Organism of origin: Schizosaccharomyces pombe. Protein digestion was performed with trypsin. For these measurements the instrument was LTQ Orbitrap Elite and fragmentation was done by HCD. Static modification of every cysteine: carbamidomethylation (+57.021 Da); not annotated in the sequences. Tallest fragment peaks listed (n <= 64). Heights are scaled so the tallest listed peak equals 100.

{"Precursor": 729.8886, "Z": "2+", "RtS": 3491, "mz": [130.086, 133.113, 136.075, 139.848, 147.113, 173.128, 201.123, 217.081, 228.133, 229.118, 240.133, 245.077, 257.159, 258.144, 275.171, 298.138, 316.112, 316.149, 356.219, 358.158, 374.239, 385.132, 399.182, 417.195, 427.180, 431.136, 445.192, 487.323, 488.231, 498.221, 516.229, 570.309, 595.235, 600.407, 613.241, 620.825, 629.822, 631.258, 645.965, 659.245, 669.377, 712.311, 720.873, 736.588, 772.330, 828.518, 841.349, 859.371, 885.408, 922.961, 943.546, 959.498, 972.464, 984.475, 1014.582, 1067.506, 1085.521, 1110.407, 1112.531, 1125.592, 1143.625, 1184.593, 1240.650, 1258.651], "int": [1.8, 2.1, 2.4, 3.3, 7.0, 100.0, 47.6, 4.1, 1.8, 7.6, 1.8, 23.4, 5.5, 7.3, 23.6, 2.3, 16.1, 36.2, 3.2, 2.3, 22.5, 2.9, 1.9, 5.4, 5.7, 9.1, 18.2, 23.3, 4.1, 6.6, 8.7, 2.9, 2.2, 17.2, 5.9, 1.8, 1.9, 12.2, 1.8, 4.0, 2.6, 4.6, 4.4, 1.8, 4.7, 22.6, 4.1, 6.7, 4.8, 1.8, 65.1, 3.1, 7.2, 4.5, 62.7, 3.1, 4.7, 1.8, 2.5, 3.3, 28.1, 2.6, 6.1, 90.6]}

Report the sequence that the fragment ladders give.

Precursor: m/z 729.8886; charge: 2+; neutral mass: 1457.763 Da.

y series from the C-terminal end, starting value H2O + H+ (19.018):
y1 147.113: +128.095 = K
y2 275.171: +128.058 = Q
y3 374.239: +99.068 = V
y4 487.323: +113.084 = L/I
y5 600.407: +113.084 = L/I
y7 828.518: +228.111 = maybe D + L/I, or E + V, or M + P; order not shown
y8 943.546: +115.028 = D
y9 1014.582: +71.036 = A
y10 1143.625: +129.043 = E
y11 1258.651: +115.026 = D
Gap between the last y ion and the whole peptide (MH+): 200.12 = maybe L/I + S, or T + V; order not shown

The b ladder begins at 1.007 (a proton) and is read from the N-terminus:
b2 201.123: +200.116 = maybe L/I + S, or T + V; order not shown
b3 316.149: +115.026 = D
b4 445.192: +129.043 = E
b5 516.229: +71.037 = A
b6 631.258: +115.029 = D
b8 859.371: +228.113 = maybe D + L/I, or E + V, or M + P; order not shown
b? 1184.593: +325.222 = a stretch that the mass alone does not identify
(MH+ - H2O) less the final b ion: 256.17 = maybe K + Q; order not shown

That gives [200.116 Da]DEAD[228.113 Da]LLVQK; these steps do not settle the rest. L stands for leucine or isoleucine, which have the same mass.

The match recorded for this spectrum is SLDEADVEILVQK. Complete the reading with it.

The gap of 200.116 is SL, calculated 200.116.
The gap of 228.113 is VE, calculated 228.111.
Peptide mass: 1457.761 Da (calculated).

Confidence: near certain, 99%
Ion assignments: 147.113 y1, 275.171 y2, 374.239 y3, 487.323 y4, 600.407 y5, 828.518 y7, 943.546 y8, 1014.582 y9, 1143.625 y10, 1258.651 y11, 201.123 b2, 316.149 b3, 445.192 b4, 516.229 b5, 631.258 b6, 859.371 b8, 1184.593 b11, 130.086 y1-17, 257.159 y2-18, 258.144 y2-17, 356.219 y6-18^2+, 1240.650 y11-18, 620.825 y11-18^2+, 298.138 b3-18, 427.180 b4-18, 498.221 b5-18, 613.241 b6-18, 712.311 b7-18, 841.349 b8-18, 173.128 a2, 417.195 a4, 488.231 a5, 217.081 int. DE-28, 228.133 int. VQ, 229.118 int. LD, 245.077 int. DE, 316.112 int. DEA, 358.158 int. LDE